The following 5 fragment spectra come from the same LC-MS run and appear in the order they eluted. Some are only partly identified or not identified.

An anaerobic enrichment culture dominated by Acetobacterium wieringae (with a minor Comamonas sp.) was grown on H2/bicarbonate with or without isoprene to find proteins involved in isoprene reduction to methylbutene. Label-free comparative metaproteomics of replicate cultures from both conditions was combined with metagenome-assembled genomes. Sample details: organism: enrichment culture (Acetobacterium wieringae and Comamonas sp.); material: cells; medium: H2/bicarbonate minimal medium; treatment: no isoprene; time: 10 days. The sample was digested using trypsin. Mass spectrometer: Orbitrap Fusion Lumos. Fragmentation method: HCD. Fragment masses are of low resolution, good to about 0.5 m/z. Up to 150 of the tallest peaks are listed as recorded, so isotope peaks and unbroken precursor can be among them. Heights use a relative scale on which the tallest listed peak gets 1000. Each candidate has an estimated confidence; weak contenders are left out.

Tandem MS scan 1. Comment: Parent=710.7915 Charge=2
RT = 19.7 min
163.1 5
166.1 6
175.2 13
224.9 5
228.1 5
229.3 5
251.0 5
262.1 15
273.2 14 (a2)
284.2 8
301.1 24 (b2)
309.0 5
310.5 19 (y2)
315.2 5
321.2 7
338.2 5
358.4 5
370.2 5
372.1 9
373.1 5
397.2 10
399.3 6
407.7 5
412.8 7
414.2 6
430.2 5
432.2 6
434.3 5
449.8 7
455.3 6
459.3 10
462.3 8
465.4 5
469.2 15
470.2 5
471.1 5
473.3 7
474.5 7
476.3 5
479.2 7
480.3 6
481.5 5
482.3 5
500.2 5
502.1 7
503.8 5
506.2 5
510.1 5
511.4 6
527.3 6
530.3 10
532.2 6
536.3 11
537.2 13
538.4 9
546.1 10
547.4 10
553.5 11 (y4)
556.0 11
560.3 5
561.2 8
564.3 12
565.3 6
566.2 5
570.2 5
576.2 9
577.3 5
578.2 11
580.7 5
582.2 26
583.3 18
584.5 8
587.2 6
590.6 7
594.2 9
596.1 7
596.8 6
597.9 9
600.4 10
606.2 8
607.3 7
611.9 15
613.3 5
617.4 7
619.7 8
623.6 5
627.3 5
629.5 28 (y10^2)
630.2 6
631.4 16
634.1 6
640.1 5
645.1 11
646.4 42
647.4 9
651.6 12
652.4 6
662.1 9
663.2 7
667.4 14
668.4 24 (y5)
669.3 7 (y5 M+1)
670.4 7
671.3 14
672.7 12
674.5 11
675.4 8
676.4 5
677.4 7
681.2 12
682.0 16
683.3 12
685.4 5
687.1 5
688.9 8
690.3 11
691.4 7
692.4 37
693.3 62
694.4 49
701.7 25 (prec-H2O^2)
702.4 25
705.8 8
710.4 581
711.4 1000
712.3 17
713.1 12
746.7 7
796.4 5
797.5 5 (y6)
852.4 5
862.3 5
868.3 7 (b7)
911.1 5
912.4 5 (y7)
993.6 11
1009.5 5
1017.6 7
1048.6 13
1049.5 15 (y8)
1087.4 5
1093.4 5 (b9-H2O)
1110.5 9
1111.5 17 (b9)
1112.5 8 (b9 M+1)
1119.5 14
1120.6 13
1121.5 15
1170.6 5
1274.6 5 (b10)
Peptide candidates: {"YHAHDEN[+0.9840]NEYK": "90%"}
Mods: deamidation on N7 | Formula: C61H81N17O23 | Observed mass: 1419.568 Da

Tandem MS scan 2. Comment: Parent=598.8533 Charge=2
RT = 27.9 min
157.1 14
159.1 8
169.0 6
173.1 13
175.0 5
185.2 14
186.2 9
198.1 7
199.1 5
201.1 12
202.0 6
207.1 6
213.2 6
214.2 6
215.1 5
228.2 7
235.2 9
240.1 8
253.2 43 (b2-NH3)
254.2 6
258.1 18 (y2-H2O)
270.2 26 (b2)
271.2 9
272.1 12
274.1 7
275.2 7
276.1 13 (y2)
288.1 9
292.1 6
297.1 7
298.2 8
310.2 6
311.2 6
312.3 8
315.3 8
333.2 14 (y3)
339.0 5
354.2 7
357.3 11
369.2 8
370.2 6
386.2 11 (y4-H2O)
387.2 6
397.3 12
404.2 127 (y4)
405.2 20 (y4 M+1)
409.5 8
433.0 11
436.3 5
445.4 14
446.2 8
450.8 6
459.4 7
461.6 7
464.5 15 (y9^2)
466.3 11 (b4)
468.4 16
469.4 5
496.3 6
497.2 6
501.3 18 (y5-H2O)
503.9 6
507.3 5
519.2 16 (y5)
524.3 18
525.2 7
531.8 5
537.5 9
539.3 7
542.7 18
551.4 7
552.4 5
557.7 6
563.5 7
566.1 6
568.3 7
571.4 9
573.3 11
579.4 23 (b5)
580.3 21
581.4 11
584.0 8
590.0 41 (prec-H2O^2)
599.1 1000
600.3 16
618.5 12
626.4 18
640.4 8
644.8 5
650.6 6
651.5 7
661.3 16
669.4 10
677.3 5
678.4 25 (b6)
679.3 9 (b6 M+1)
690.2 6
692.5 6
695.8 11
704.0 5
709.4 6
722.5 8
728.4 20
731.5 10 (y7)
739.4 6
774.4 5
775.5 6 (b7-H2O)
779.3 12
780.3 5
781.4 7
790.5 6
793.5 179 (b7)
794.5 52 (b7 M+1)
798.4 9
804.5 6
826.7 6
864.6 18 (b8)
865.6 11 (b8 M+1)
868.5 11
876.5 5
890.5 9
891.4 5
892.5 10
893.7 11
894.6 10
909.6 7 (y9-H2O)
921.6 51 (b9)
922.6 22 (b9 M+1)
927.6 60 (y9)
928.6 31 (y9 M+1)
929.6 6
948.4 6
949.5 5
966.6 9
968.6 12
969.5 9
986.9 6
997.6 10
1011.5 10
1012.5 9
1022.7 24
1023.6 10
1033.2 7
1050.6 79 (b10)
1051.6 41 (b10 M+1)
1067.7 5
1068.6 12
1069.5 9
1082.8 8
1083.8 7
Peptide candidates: {"IRPVLVDAGEK": "99%"}
Mods: none | Formula: C53H93N15O16 | Observed mass: 1195.692 Da

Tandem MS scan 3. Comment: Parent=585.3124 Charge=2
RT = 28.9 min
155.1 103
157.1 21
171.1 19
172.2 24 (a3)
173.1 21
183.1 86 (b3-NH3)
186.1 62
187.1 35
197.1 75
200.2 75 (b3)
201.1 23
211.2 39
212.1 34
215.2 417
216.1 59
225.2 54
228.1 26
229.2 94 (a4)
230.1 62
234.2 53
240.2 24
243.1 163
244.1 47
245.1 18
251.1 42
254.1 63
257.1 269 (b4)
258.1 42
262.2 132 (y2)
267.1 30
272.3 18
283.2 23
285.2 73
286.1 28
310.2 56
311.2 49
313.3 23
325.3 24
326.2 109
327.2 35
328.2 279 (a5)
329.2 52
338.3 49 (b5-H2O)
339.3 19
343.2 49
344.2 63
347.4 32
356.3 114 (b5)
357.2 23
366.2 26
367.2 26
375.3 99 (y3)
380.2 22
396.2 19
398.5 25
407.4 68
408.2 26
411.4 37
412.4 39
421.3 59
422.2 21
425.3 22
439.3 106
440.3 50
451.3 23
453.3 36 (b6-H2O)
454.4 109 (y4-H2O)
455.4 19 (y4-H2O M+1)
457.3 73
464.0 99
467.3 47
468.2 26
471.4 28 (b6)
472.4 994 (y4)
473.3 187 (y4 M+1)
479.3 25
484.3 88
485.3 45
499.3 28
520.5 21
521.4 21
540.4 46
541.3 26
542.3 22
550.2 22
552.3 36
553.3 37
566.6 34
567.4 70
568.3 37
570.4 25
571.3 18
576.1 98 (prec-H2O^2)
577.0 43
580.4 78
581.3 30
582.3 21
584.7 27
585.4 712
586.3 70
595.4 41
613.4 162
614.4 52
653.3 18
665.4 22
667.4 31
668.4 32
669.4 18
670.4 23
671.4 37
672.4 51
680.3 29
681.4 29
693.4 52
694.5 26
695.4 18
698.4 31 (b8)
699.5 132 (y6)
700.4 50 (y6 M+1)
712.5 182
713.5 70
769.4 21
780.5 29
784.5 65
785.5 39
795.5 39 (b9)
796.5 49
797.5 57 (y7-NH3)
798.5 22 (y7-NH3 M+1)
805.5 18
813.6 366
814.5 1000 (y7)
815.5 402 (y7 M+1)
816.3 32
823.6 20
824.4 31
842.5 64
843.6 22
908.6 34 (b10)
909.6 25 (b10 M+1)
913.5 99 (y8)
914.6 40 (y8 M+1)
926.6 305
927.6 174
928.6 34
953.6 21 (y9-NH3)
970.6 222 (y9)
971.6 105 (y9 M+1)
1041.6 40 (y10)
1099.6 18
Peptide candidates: {"AGAGVN[+0.9840]NIPLDK": "80%", "AGAGVNN[+0.9840]IPLDK": "15%"}
Observed mass: 1168.610 Da

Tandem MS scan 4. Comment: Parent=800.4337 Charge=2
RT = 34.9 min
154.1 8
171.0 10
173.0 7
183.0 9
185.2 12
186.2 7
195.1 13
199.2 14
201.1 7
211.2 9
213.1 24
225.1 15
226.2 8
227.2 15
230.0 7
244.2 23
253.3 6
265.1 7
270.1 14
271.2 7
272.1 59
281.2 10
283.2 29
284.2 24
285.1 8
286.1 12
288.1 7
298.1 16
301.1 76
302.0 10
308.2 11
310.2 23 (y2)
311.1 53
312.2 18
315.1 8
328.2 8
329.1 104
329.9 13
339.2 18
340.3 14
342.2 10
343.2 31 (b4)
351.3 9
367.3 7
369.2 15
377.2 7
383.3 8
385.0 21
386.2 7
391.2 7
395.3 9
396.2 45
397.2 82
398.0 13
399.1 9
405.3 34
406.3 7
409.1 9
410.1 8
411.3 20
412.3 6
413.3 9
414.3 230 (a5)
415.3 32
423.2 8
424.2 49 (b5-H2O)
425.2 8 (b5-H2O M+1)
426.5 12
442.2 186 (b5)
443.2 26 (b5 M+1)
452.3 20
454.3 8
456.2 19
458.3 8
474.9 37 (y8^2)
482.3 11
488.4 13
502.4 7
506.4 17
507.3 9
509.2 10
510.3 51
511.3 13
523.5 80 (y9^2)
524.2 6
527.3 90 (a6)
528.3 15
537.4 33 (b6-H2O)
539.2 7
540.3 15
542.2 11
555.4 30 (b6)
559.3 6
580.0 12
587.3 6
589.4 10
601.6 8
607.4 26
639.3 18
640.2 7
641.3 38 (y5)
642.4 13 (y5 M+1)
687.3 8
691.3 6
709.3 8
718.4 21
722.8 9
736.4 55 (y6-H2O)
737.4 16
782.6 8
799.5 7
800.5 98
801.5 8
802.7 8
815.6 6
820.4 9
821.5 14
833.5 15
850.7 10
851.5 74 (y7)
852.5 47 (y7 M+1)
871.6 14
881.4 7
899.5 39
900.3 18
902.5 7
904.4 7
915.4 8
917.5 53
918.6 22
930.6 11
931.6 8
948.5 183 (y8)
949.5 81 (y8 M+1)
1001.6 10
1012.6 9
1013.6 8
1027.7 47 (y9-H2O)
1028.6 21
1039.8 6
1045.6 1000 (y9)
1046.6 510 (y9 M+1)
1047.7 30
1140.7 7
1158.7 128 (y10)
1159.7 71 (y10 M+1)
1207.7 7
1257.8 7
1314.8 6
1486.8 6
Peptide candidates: {"IGN[+0.9840]GVIPPPITTEYK": "98%"}
Mods: deamidation on N3 | Formula: C74H118N16O23 | Observed mass: 1598.853 Da

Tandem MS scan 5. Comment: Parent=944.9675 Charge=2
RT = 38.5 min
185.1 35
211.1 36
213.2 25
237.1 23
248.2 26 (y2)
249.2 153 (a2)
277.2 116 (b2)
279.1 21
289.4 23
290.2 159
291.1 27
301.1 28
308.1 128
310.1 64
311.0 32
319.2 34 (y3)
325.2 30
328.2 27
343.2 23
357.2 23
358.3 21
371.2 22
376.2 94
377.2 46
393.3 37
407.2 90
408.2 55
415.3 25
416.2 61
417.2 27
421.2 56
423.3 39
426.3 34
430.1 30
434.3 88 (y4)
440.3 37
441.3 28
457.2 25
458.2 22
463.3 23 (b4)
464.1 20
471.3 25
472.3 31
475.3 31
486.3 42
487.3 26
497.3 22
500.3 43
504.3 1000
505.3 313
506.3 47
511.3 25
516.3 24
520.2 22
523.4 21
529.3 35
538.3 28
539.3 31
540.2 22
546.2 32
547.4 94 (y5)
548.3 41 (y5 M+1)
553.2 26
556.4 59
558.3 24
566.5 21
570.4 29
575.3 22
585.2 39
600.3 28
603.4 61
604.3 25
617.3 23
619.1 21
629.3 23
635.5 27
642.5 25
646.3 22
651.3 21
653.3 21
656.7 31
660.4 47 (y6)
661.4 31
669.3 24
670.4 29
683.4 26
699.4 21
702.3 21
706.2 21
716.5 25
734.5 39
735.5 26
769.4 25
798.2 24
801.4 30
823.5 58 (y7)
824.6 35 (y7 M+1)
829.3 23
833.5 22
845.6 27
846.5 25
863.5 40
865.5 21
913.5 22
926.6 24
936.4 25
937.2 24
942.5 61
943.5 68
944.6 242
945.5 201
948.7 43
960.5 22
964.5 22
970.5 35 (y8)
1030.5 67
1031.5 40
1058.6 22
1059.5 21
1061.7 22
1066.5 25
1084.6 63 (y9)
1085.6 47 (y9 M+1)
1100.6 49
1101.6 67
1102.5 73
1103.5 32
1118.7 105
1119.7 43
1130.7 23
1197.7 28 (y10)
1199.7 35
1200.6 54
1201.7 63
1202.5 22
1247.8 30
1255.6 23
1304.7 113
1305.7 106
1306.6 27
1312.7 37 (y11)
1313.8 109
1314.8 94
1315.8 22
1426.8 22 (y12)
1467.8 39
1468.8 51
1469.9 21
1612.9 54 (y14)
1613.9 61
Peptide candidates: {"YIADNDINFYIIN[+0.9840]ATK": "90%"}
Mods: deamidation on N13 | Formula: C87H129N19O28 | Observed mass: 1887.920 Da